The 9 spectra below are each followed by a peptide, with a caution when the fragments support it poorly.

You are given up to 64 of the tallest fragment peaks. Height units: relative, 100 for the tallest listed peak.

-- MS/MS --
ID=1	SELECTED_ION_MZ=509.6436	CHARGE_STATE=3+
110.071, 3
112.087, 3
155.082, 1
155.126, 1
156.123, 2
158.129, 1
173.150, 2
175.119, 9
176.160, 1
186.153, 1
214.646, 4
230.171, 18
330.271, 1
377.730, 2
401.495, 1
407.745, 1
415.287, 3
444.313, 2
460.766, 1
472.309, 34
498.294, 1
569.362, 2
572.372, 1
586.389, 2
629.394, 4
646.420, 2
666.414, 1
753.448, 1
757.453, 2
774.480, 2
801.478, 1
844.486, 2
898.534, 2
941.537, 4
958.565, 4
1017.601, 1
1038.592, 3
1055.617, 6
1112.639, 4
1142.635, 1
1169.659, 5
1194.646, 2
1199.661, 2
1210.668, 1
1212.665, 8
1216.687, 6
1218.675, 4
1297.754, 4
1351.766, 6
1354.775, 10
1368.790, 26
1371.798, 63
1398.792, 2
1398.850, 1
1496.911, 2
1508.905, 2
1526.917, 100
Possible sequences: {"[TMT6plex]-KGGPPSQGGK[TMT6plex]R": "95%"}
Interpreted peaks:
imm(R-NH3): 112.087
y1: 175.119
whole tag: 230.171
a1: 330.271
b2: 415.287
a3: 444.313
b8-H2O++: 460.766
b3: 472.309
b4: 569.362
y3-NH3: 572.372
y4-NH3: 629.394
y4: 646.420
b5: 666.414
b6: 753.448
y5-NH3: 757.453
y5: 774.480
y6-NH3: 844.486
y7-NH3: 941.537
y7: 958.565
y8-NH3: 1038.592
y8: 1055.617
y9: 1112.639
y10: 1169.659
prec: 1526.917

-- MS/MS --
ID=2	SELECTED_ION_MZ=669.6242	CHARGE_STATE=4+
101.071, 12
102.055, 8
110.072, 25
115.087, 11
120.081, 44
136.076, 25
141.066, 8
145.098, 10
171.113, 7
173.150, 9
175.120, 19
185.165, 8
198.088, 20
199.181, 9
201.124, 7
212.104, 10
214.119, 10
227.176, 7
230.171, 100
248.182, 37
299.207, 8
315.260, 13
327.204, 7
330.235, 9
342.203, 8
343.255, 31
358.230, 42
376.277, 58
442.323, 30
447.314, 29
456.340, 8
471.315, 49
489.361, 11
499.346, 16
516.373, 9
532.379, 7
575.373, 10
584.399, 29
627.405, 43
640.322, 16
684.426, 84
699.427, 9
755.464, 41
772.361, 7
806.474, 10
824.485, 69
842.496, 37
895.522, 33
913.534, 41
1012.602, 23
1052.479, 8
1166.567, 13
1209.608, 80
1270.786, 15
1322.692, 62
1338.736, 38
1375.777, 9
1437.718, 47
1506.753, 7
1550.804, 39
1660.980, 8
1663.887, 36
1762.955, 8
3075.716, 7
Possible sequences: {"[TMT6plex]-LVGQGASAVLLDLPNSGGEAQAK[TMT6plex] with a sodium ion in place of a proton (+21.982 Da) (unlocalised)": "90%"}
Interpreted peaks:
imm(Q): 101.071
AV internal: 171.113
LL-CO internal: 199.181
PN internal: 212.104
LL internal: 227.176
whole tag: 230.171
a1: 315.260
LLD internal: 342.203
b1: 343.255
y1: 376.277
b2: 442.323
y2: 447.314
b3: 499.346
y3: 575.373
b4: 627.405
b5: 684.426
b6: 755.464
b7-H2O: 824.485
b7: 842.496
b8-H2O: 895.522
b8: 913.534
b9: 1012.602
y10: 1209.608
y11: 1322.692
y12: 1437.718
y13: 1550.804
y14: 1663.887
y15: 1762.955

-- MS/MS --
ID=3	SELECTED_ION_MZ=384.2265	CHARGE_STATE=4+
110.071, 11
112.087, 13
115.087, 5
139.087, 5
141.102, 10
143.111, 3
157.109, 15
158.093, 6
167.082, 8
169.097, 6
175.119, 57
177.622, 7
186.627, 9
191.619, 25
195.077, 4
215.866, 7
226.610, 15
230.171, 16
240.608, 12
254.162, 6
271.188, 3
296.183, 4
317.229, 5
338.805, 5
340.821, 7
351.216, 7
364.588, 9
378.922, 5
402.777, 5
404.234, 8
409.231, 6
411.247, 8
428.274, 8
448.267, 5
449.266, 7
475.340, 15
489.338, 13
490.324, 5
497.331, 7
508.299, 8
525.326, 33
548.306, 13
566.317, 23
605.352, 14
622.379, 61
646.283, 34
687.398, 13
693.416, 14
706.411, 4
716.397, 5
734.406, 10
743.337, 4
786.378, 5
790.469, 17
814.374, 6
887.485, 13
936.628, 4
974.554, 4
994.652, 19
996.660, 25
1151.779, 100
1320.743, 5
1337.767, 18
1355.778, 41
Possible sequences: not identified

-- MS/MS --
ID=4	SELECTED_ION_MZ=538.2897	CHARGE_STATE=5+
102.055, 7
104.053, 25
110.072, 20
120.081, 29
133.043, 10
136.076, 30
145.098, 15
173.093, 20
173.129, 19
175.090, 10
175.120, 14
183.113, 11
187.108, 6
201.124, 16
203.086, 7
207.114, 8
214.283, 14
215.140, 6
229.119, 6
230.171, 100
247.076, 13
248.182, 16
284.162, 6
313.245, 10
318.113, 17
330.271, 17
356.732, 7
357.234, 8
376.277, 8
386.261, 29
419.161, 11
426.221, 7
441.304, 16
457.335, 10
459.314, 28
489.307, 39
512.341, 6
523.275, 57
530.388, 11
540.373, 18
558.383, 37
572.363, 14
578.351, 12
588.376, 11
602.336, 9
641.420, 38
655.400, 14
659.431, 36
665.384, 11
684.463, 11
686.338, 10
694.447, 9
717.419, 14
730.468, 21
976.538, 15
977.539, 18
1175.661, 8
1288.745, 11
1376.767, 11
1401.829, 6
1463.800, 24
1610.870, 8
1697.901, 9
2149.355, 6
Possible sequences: {"MK[TMT6plex]VELC[Carbamidomethyl]SFSGYK[TMT6plex]IYPGHGR": "99%"}
Interpreted peaks:
imm(E): 102.055
imm(M): 104.053
imm(H): 110.072
imm(F): 120.081
imm(C(cam)): 133.043
imm(Y): 136.076
y1: 175.120
whole tag: 230.171
y4: 426.221
b2: 489.307
y5: 523.275
GYK[TMT6plex] internal: 578.351
b3: 588.376
SGYK[TMT6plex] internal: 665.384
y6: 686.338
b4: 717.419
y10: 1376.767
y11: 1463.800
y12: 1610.870
y13: 1697.901

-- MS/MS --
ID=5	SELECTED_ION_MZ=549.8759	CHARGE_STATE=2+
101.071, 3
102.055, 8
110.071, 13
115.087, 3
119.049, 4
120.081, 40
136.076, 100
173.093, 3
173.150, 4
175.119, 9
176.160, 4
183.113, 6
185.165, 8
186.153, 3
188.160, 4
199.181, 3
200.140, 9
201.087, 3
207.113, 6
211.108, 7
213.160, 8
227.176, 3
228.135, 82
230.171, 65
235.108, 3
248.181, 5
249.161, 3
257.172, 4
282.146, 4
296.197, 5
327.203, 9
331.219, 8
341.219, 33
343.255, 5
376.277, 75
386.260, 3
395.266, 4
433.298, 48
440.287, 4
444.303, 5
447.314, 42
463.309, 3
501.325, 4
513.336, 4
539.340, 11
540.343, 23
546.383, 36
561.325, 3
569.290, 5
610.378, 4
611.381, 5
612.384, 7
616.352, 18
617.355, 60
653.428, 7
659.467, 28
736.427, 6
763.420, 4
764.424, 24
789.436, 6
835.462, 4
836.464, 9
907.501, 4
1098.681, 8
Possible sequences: {"INLVILGK[TMT6plex]": "99%"}
Interpreted peaks:
a2: 200.140
b2-NH3: 211.108
b2: 228.135
whole tag: 230.171
NLV internal: 327.203
b3: 341.219
y1: 376.277
y2: 433.298
b4: 440.287
y3: 546.383
y4: 659.467

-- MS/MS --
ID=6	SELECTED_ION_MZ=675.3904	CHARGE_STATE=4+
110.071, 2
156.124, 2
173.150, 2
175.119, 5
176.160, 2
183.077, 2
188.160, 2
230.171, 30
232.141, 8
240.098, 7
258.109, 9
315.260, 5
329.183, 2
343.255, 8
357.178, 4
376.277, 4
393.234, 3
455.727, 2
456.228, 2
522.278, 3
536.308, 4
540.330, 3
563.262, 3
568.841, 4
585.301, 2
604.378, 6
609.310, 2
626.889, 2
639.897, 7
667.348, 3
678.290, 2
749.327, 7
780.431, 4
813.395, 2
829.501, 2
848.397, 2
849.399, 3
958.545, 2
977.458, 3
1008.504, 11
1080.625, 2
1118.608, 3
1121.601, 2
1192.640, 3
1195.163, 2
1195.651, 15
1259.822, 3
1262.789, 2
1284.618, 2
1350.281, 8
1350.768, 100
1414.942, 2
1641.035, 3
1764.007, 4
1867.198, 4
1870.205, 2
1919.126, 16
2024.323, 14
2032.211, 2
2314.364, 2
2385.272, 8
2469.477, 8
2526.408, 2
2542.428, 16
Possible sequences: {"GGDK[TMT6plex]K[TMT6plex]LK[TMT6plex]PEYDIMC[Carbamidomethyl]K[TMT6plex]": "90%"}
Interpreted peaks:
whole tag: 230.171
y1: 376.277
y2: 536.308
y3: 667.348
y4: 780.431
y8: 1284.618
b7: 1414.942
b9: 1641.035
b11: 1919.126
b12: 2032.211
y12: 2469.477

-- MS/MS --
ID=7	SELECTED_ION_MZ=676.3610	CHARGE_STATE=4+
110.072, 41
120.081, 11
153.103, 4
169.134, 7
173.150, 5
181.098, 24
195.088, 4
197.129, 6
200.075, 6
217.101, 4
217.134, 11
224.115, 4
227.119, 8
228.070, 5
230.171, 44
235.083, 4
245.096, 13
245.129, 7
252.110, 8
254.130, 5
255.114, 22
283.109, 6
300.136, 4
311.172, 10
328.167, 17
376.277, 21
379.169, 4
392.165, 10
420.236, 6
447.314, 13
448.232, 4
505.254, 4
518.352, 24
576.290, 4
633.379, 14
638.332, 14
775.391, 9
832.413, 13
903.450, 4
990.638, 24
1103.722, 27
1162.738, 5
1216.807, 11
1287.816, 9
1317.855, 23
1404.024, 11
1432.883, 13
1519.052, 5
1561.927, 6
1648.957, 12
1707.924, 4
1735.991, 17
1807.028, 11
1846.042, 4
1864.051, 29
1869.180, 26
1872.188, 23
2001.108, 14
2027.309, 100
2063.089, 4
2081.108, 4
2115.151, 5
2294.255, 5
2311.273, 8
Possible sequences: {"M[Oxidation]PFPVNHGASSEDTLLK[TMT6plex]DAAK[TMT6plex]": "95%"}
Interpreted peaks:
imm(H): 110.072
imm(F): 120.081
PV-CO internal: 169.134
b2-CH4SO: 181.098
HG internal: 195.088
PV internal: 197.129
a2: 217.101
PF-CO internal: 217.134
NH-CO internal: 224.115
whole tag: 230.171
b2: 245.096
PF internal: 245.129
NH internal: 252.110
PVN internal: 311.172
b3-CH4SO: 328.167
y1: 376.277
b3: 392.165
y2: 447.314
PVNH internal: 448.232
PVNHG internal: 505.254
y3: 518.352
PVNHGA internal: 576.290
y4: 633.379
b6-CH4SO: 638.332
b7-CH4SO: 775.391
b8-CH4SO: 832.413
b9-CH4SO: 903.450
y5: 990.638
y6: 1103.722
y7: 1216.807
y8: 1317.855
y9: 1432.883
y10: 1561.927
y11: 1648.957
y12: 1735.991
y13: 1807.028
y14-H2O: 1846.042
y14: 1864.051
y15: 2001.108
y16: 2115.151
y18-NH3: 2294.255
y18: 2311.273

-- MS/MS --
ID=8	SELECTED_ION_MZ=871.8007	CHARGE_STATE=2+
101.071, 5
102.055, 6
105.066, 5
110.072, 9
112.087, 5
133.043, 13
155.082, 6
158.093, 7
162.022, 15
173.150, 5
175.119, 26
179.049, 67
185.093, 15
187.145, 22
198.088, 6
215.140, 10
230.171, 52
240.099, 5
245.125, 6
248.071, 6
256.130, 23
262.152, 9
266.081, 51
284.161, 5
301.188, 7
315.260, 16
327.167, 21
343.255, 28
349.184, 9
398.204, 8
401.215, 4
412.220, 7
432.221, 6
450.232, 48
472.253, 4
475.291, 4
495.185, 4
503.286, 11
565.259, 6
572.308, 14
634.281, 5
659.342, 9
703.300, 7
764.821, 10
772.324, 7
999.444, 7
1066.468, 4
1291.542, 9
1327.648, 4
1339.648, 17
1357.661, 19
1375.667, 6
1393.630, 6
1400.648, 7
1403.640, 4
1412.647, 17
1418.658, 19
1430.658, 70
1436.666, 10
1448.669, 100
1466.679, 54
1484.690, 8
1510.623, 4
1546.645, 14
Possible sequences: {"[TMT6plex]-LC[Carbamidomethyl]S[Phospho]SSS[Phospho]S[Phospho]DTSSR": "50%", "[TMT6plex]-LC[Carbamidomethyl]S[Phospho]SS[Phospho]SS[Phospho]DTSSR": "30%", "[TMT6plex]-LC[Carbamidomethyl]S[Phospho]SS[Phospho]S[Phospho]SDTSSR": "5%", "anything else": "15%"}
Interpreted peaks (top candidate):
imm(R-NH3): 112.087
imm(C(cam)): 133.043
y1-NH3: 158.093
y1: 175.119
whole tag: 230.171
y2-NH3: 245.125
y2: 262.152
a1: 315.260
b1: 343.255
y3: 349.184
y4-H2O: 432.221
y4: 450.232
a2: 475.291
b2: 503.286
y5: 565.259
b3-H3PO4: 572.308
y6-H3PO4: 634.281
b4-H3PO4: 659.342

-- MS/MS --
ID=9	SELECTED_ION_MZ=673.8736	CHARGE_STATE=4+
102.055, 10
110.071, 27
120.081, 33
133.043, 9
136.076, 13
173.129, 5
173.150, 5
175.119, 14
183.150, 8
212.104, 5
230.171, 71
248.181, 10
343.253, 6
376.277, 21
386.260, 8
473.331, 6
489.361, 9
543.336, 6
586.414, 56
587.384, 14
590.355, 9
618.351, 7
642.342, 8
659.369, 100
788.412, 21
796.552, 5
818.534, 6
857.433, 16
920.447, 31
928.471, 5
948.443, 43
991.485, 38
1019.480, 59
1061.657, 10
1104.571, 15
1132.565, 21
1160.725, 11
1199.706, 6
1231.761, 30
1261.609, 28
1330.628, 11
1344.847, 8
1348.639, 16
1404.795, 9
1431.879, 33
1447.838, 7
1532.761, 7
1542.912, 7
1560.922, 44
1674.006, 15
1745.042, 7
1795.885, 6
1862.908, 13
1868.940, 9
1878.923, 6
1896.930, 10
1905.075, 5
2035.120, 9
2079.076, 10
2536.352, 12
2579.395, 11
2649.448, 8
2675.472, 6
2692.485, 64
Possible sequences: no reliable match

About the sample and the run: The sample material stems from Homo sapiens. For digestion, trypsin was used. Measurements were performed with Q Exactive HF-X as the instrument. These are deconvoluted peaks, so an ion of higher charge, the precursor included, can appear at its 1+ m/z.